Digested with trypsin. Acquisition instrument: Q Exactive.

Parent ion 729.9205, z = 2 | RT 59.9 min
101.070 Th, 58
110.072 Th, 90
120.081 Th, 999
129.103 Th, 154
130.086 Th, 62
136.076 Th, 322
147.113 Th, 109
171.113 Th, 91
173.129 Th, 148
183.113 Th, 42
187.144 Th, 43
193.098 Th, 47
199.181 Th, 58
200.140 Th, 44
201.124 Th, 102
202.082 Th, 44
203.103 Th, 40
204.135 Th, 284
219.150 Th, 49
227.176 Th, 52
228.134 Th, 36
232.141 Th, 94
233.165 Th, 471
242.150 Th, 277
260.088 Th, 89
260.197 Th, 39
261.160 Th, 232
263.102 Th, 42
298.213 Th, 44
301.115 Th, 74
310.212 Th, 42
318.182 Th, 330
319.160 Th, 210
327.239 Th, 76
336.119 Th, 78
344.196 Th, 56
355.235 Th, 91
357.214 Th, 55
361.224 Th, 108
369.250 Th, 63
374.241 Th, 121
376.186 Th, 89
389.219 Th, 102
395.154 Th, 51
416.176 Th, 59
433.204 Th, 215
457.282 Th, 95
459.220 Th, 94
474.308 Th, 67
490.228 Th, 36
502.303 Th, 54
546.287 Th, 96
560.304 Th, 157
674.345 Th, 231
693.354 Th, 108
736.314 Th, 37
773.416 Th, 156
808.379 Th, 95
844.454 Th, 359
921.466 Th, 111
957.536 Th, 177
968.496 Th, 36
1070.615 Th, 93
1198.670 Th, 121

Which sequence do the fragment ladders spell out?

Precursor at m/z 729.9205 and 2+, hence neutral mass 1457.826 Da.

For the y series, read from the C-terminus and start from water plus a proton (19.018):
y1 147.113: +128.095 = K
y2 260.197: +113.084 = L/I
y3 374.241: +114.044 = N
y 560.304: +186.063 = possibly W, or A + D, or E + G
y 674.345: +114.041 = N
y 773.416: +99.071 = V
y 844.454: +71.038 = A
y 957.536: +113.082 = L/I
y 1070.615: +113.079 = L/I
y 1198.670: +128.055 = possibly Q, or A + G
What remains between the final y ion and the whole peptide (MH+)? 260.16 = possibly F + L/I

b ladder, read from the N-terminal end, beginning with a proton (1.007):
b2 261.160: +260.153 = possibly F + L/I
b3 318.182: +57.022 = G
b4 389.219: +71.037 = A
b5 502.303: +113.084 = L/I

Together the steps give [260.153 Da]GALLAVN[186.063 Da]NLK, with each open stretch written as its mass. Each L may be isoleucine.

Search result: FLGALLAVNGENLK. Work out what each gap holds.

FL weighs 260.152, for the gap of 260.153.
GE weighs 186.064, for the gap of 186.063.
Its calculated mass is 1457.824 Da, and the precursor gives 1457.826.

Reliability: 0.99
Fragment assignments: 120.081 (immonium F) | 129.103 (y1-H2O) | 130.086 (y1-NH3) | 147.113 (y1) | 171.113 (internal LG) | 199.181 (internal LL-CO) | 200.140 (internal NL-CO) | 227.176 (internal LL) | 228.134 (internal NL) | 233.165 (a2) | 242.150 (internal LGA) | 260.197 (y2) | 261.160 (b2) | 298.213 (internal ALL) | 301.115 (internal NGE) | 318.182 (b3) | 355.235 (internal LGAL) | 357.214 (y3-NH3) | 361.224 (a4) | 369.250 (internal ALLA) | 374.241 (y3) | 389.219 (b4) | 474.308 (a5) | 502.303 (b5) | 560.304 (y5) | 674.345 (y6) | 773.416 (y7) | 844.454 (y8) | 957.536 (y9) | 1070.615 (y10) | 1198.670 (y12)